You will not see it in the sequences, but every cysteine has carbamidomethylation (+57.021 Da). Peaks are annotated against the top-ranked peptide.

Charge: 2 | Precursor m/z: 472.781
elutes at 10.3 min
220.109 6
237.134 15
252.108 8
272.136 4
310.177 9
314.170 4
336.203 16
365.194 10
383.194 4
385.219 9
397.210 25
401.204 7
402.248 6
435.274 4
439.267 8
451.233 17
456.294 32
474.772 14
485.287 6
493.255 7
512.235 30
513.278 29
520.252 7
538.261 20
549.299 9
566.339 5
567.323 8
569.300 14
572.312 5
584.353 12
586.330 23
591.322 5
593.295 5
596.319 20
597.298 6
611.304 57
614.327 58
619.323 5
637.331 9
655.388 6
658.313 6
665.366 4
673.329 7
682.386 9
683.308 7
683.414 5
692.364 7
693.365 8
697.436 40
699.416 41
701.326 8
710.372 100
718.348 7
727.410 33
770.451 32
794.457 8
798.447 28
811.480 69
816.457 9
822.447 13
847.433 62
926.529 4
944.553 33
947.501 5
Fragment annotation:
614.33 → b_5
699.42 → a_6
944.55 → p
727.41 → b_6
770.45 → a_7
513.28 → b_4
798.45 → b_7
586.33 → a_5
596.32 → b_5-H2O
385.22 → b_3
597.30 → b_5-NH3
485.29 → a_4
272.14 → b_2
Candidate sequences:
- RDLQTLAK (0.95)
Molecular formula: C40H73N13O13 | Calculated monoisotopic mass: 943.5451 Da | Explained intensity: 30% | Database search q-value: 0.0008 | Observed mass: 943.547 Da | Residues whose order the peaks leave open: R1-D2
Probably co-isolated: VHVVDSYK, 2+, precursor 473.76. Ions: b_2 237.13, y_2 310.18, b_3 336.20, y_3 397.21, b_4 435.27, y_4 512.24, y_5 611.30, b_6 637.33, y_6 710.37, y_7 847.43

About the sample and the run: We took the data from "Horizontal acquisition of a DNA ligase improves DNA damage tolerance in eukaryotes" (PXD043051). The analysed material came from Adineta vaga. Recorded for this sample: material: whole animal soluble protein extract. Protease used: trypsin. Measurements were performed with timsTOF Pro as the instrument.